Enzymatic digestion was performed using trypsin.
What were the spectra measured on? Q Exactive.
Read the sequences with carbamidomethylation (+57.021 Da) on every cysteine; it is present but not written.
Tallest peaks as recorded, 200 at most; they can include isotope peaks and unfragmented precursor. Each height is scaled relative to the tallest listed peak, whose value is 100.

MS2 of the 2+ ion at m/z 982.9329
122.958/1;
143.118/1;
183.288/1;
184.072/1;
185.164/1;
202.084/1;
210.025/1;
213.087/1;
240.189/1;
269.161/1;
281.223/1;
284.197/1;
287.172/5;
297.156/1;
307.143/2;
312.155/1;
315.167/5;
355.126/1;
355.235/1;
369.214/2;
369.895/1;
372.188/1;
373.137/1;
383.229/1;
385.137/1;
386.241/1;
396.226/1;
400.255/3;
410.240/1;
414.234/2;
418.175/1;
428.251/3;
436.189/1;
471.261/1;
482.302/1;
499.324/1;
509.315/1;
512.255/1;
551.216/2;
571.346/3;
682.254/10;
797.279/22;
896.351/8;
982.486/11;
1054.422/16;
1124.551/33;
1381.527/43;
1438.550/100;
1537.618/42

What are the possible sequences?
GSGIIVGPDDSAVDMDECK
Confidence: 99%
Other possibilities: nothing close

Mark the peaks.
184.072 b3-18, 202.084 b3, 213.087 int. PD, 284.197 int. GII, 287.172 a4, 297.156 b4-18, 307.143 y2, 315.167 b4, 385.137 int. GPDD, 400.255 a5, 410.240 b5-18, 418.175 y3-18, 428.251 b5, 436.189 y3, 551.216 y4, 682.254 y5, 797.279 y6, 896.351 y7, 1054.422 y9, 1381.527 y12, 1438.550 y13, 1537.618 y14

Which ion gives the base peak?
The peak at m/z 1438.550 belongs to y13, i.e. the last 13 residues (GPDDSAVDMDECK), charge 1+.

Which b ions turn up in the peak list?
b3, b4 and b5.

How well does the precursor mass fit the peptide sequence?
Expected m/z 982.9324; deviation +0.5 ppm.

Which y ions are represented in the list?
y2, y3, y4, y5, y6, y7, y9, y12, y13 and y14.